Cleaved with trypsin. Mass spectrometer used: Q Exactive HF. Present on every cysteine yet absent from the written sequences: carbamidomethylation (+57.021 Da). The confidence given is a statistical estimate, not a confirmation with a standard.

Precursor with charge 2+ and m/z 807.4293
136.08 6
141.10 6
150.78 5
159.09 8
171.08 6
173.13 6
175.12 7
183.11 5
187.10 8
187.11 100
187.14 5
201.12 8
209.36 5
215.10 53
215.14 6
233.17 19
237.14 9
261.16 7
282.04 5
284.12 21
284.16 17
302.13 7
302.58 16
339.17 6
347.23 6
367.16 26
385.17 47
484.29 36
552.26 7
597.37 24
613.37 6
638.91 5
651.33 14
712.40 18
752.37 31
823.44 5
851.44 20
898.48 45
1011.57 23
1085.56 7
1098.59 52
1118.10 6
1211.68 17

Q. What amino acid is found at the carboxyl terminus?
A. It is lysine (K).

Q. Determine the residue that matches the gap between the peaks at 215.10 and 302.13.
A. The residue mass of serine (S) is 87.03, which matches the gap of 87.03.

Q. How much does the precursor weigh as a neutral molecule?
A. The calculation (m/z − 1.00728) × 2 returns 1612.844 Da.

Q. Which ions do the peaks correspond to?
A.
mz,ion
347.23,y3 +VTK
484.29,y4 +H
597.37,y5 +L
712.40,y6 +D
898.48,y7 +W
1011.57,y8 +I
1098.59,y9 +S
1211.68,y10 +L
215.10,b2 +DV
302.13,b3 +S
284.12,b3-H2O
385.17,b4-H2O
187.11,a2
173.13,int(LS-CO)
183.11,int(LS-H2O)
187.14,int(TL-CO)
201.12,int(LS)
215.14,int(TL)
237.14,int(HV)
552.26,int(WDLH)
159.09,imm W

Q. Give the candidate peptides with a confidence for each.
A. DVSTLSIWDLHVTK
Probability: 99%

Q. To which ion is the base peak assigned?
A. The annotation at m/z 187.11 is a2, which stands for the first 2 residues (DV), charge 1+, minus CO.

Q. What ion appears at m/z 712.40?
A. The peak at m/z 712.40 is assigned to y6, which represents the last 6 residues (DLHVTK), charge 1+.